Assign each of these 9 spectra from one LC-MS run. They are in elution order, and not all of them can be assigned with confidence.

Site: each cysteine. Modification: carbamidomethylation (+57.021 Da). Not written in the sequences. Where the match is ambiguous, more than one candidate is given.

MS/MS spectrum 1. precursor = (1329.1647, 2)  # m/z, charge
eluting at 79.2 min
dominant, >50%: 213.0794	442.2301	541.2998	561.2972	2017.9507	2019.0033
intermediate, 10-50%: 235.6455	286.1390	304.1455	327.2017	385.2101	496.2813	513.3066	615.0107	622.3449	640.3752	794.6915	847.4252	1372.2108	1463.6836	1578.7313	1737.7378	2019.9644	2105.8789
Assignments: 286.14 -> int. DK(+42.01), 327.20 -> int. K(+42.01)GV, 385.21 -> b3, 442.23 -> b4, 513.31 -> a5, 541.30 -> b5, 561.30 -> y5, 622.34 -> b6-H2O, 640.38 -> b6, 1463.68 -> y14, 1578.73 -> y15, 2017.95 -> y20
Call: VDK(+42.01)GVVPLAGTDGETTTQGLDGLSER, leaning / (+42.01)-VDKGVVPLAGTDGETTTQGLDGLSER, doubtful
The site of the modification is ambiguous.

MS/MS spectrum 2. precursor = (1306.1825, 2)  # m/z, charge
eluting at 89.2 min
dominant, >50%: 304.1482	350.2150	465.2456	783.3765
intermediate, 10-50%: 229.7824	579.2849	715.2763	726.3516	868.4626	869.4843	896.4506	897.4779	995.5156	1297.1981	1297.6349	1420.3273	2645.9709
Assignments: 350.22 -> b3, 465.25 -> b4, 579.28 -> b5, 726.35 -> b6, 783.38 -> b7, 868.46 -> a8, 869.48 -> y8, 896.45 -> b8, 995.52 -> b9, 1297.20 -> precursor-H2O++, 1297.63 -> precursor-NH3++
Call: VIHDNFGIVEGLM(+15.99)TTVHAITATQK, fairly confident

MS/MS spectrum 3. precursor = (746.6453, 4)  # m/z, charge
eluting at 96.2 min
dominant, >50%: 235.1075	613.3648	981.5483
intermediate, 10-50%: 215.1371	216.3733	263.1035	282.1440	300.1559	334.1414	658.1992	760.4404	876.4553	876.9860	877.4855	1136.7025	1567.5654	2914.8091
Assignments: 235.11 -> a2, 263.10 -> b2, 282.14 -> int. EK(+42.01)-H2O, 300.16 -> int. EK(+42.01), 334.14 -> b3, 613.36 -> y6, 760.44 -> y7, 981.55 -> y18++
Call: DFAEK(+42.01)ELFPIAAQVDKEHLFPAAQVK, tentative

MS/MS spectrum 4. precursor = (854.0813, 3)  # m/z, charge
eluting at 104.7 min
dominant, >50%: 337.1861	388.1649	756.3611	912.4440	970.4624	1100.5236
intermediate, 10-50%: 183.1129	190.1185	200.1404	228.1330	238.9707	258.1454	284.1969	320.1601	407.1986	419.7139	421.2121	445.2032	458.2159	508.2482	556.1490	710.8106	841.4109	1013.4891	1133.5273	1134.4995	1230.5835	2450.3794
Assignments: 258.15 -> y2-H2O, 284.20 -> b2, 407.20 -> y3, 421.21 -> b8++, 508.25 -> y4, 756.36 -> y6, 841.41 -> b8, 912.44 -> y8, 970.46 -> b9, 1013.49 -> y9, 1100.52 -> y10, 1133.53 -> b10
Call: IK(+42.01)WGDAGAEYVVESTGVFTTMEK, leaning / (+42.01)-IKWGDAGAEYVVESTGVFTTMEK, doubtful
The site of the modification is ambiguous.

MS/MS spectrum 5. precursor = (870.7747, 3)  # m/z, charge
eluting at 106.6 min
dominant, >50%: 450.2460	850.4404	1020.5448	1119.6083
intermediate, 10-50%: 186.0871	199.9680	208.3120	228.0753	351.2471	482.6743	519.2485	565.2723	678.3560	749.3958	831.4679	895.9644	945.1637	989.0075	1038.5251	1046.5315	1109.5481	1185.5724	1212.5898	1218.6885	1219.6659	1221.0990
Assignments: 186.09 -> int. AN, 450.25 -> y4, 519.25 -> b5, 565.27 -> y5, 678.36 -> y6, 749.40 -> y7, 850.44 -> y8, 895.96 -> y16++, 989.01 -> y18++, 1020.54 -> y9, 1046.53 -> y19++, 1119.61 -> y10, 1218.69 -> y11
Call: AVANYDSVEEGEKVVK(+42.01)TALDAFGR, fairly confident

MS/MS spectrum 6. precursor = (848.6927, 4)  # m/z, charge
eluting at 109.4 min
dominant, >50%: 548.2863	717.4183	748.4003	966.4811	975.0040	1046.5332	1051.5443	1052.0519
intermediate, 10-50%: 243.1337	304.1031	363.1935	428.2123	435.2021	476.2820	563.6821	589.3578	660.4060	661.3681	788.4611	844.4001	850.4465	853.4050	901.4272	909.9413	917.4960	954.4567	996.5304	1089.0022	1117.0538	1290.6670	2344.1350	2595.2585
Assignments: 243.13 -> int. IE, 363.19 -> y3, 476.28 -> y4, 589.36 -> y5, 660.41 -> y6, 717.42 -> y7, 788.46 -> y8, 844.40 -> b17-H2O++, 853.41 -> b17++, 901.43 -> b18-NH3++, 909.94 -> b18++, 917.50 -> y9, 966.48 -> b19++, 1046.53 -> y10, 1051.54 -> b20++, 1052.05 -> b20++ M+1, 1117.05 -> b21++, 1290.67 -> y12
Call: IMRPDDANVAGNVHGGTILK(+42.01)MIEEAGAIISTR, fairly confident

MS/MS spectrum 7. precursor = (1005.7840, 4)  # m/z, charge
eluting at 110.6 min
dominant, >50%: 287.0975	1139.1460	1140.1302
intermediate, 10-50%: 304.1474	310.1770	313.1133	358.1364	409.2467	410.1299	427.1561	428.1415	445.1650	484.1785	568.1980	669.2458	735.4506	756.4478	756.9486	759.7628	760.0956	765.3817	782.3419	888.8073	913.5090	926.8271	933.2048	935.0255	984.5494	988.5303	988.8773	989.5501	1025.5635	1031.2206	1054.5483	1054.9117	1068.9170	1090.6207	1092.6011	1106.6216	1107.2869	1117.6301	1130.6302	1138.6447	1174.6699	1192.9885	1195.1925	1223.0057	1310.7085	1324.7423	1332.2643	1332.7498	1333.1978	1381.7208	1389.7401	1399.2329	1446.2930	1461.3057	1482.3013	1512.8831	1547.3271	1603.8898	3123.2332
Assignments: 287.10 -> b3, 310.18 -> y2, 358.14 -> b4, 409.25 -> y3, 427.16 -> b5-H2O, 428.14 -> b5-NH3, 445.17 -> b5, 484.18 -> b6-H2O, 756.45 -> y12++, 1138.64 -> y19++, 1195.19 -> y20++, 1324.74 -> y11-NH3
Call: DGNASGTTLLEALDCILPPTRPTDK(+42.01)PLRLPLQDVYK, tentative

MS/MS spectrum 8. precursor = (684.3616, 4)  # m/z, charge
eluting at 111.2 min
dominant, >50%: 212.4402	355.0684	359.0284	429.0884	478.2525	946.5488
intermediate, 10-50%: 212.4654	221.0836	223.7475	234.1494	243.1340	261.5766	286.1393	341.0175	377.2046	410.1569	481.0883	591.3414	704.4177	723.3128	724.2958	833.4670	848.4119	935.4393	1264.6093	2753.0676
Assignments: 377.20 -> y3, 478.25 -> y4, 591.34 -> y5, 704.42 -> y6, 833.47 -> y7, 848.41 -> b7, 935.44 -> b8, 946.55 -> y8
Call: VIGMHYFSPVDK(+42.01)MQLLEIITTEK, fairly confident

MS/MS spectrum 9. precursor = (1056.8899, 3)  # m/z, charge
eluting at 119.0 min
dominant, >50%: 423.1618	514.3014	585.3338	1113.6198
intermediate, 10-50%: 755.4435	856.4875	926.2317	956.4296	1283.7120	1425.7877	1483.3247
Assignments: 423.16 -> b4, 514.30 -> y4, 585.33 -> y5, 755.44 -> y7, 856.49 -> y8, 956.43 -> b8, 1113.62 -> y10, 1283.71 -> y12, 1425.79 -> y14
Call: (+42.01)-GDHAWSFLKDFLAGGVAAAVSK(+42.01)TAVAPIER, leaning / GDHAWSFLK(+42.01)DFLAGGVAAAVSK(+42.01)TAVAPIER, doubtful
The site of the modification is ambiguous.

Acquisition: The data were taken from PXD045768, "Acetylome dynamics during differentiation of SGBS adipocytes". The material is from Homo sapiens. Sample conditions: strain: SGBS; material: differentiating adipocytes (cells); treatment: adipogenic differentiation; extract: acetyl-lysine immunoaffinity enriched peptides. The protease here was trypsin. Acquisition instrument: Q Exactive HF.